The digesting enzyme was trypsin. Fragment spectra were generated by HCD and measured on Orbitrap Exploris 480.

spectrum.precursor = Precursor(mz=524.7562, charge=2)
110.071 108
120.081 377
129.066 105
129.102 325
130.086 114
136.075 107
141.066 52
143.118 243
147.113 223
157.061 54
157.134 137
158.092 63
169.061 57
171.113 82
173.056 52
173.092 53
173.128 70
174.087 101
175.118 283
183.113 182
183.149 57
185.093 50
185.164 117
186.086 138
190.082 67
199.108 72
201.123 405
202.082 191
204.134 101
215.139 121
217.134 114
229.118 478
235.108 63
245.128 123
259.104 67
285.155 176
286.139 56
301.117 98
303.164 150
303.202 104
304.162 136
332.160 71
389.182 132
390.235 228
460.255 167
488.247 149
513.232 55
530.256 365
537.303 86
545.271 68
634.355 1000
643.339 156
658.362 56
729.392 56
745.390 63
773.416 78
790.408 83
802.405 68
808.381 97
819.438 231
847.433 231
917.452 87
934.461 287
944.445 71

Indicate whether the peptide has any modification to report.
No, none.

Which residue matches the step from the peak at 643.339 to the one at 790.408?
Gap of 147.069 observed, consistent with residue mass 147.068 for phenylalanine (F).

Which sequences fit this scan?
NSGFLPEER [very high]

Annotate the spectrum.
120.081 -> immonium F | 530.256 -> y4 | 934.461 -> y8 | 175.118 -> y1 | 847.433 -> y7 | 202.082 -> b2 | 643.339 -> y5 | 304.162 -> y2 | 174.087 -> a2 | 790.408 -> y6 | 259.104 -> b3 | 158.092 -> y1-NH3 | 513.232 -> y4-NH3

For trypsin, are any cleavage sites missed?
Zero missed sites.

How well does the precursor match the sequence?
We calculate m/z 524.7565, so the error is -0.6 ppm.

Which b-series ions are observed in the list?
b2 and b3.